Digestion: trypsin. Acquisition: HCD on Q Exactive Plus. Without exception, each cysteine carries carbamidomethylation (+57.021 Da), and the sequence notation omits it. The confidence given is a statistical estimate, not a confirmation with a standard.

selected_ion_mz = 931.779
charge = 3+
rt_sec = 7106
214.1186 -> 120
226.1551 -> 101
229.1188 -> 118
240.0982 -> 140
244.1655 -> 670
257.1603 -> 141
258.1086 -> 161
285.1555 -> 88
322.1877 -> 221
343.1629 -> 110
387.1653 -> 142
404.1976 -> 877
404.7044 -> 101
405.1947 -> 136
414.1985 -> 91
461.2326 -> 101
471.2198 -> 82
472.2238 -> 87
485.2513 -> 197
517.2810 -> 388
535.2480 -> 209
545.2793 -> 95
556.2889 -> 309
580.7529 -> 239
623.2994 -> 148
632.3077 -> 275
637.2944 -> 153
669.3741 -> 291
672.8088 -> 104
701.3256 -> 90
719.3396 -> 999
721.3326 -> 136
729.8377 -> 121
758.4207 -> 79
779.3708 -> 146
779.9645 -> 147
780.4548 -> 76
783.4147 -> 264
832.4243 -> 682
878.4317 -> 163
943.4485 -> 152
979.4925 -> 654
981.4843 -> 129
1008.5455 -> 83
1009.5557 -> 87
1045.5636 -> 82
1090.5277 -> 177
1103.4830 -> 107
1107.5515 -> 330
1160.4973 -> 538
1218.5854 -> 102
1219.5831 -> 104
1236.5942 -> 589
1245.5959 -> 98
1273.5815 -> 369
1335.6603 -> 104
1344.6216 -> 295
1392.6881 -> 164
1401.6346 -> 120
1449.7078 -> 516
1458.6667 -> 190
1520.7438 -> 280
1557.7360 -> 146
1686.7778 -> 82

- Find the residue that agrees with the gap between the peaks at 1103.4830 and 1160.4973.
  Observed difference: 57.0143. Matching residue: glycine (G). Residue mass: 57.0215.

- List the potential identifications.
  * AIHYALNCCGLAGGVEQFISDICPK (confidence 99%)

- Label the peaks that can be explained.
  214.1186 [internal-GGV], 226.1551 [y(2)-18], 229.1188 [internal-VE], 240.0982 [internal-EQ-18], 244.1655 [y(2)], 258.1086 [internal-EQ], 285.1555 [internal-AGGV], 322.1877 [b(3)], 343.1629 [internal-GGVE], 404.1976 [y(3)], 414.1985 [internal-GVEQ], 472.2238 [b(8)(2+)], 485.2513 [b(4)], 517.2810 [y(4)], 545.2793 [y(9)-18(2+)], 556.2889 [b(5)], 580.7529 [b(10)(2+)], 632.3077 [y(5)], 637.2944 [b(11)(2+)], 669.3741 [b(6)], 672.8088 [b(12)(2+)], 701.3256 [b(13)(2+)], 719.3396 [y(6)], 729.8377 [b(14)(2+)], 779.3708 [b(15)(2+)], 783.4147 [b(7)], 832.4243 [y(7)], 943.4485 [b(8)], 979.4925 [y(8)], 1090.5277 [y(9)-17], 1103.4830 [b(9)], 1107.5515 [y(9)], 1160.4973 [b(10)], 1218.5854 [y(10)-18], 1219.5831 [y(10)-18+i], 1236.5942 [y(10)], 1245.5959 [a(11)], 1273.5815 [b(11)], 1335.6603 [y(11)], 1344.6216 [b(12)], 1392.6881 [y(12)], 1401.6346 [b(13)], 1449.7078 [y(13)], 1458.6667 [b(14)], 1520.7438 [y(14)], 1557.7360 [b(15)], 1686.7778 [b(16)]

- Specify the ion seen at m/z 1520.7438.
  The peak at m/z 1520.7438 is assigned to y(14), which represents the last 14 residues (AGGVEQFISDICPK), charge 1+.

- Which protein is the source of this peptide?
  CD9 antigen (CD9, P21926), residues 145 to 169.

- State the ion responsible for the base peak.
  The ion y(6) gives the peak at m/z 719.3396; it corresponds to the last 6 residues (SDICPK), charge 1+.